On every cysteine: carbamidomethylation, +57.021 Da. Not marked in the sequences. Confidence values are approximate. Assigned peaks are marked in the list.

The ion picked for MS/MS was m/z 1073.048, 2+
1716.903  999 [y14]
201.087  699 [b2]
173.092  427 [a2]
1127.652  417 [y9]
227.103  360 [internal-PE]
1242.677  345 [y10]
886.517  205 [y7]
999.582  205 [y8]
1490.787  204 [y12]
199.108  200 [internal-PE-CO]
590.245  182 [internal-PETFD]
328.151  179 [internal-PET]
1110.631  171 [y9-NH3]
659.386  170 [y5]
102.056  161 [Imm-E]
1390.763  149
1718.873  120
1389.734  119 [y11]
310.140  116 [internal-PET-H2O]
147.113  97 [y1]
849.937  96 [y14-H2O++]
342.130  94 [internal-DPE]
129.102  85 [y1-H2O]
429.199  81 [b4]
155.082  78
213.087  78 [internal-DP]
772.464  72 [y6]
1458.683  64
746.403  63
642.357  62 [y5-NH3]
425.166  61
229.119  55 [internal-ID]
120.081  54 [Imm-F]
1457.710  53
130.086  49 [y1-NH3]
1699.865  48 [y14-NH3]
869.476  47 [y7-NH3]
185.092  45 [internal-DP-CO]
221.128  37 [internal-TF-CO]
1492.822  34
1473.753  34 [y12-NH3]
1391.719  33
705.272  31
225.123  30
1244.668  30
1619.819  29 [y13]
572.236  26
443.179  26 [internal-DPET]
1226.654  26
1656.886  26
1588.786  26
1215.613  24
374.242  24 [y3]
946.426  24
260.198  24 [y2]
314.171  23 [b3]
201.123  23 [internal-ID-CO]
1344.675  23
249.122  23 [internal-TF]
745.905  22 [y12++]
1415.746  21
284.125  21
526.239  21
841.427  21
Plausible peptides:
* AEIDPETFDQLNIRENIK (confidence 0.50)
* AEIDPETFDQLNIRENLK (confidence 0.50)
The sequence fits with Ile and with Leu.
Observed mass: 2144.081 Da

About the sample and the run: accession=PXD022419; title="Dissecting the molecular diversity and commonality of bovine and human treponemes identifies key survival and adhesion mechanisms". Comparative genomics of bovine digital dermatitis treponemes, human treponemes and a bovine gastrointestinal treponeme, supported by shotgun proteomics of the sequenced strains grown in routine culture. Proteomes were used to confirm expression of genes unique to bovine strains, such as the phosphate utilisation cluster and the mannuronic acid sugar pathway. The proteins had been digested by trypsin. Spectra were acquired on Q Exactive.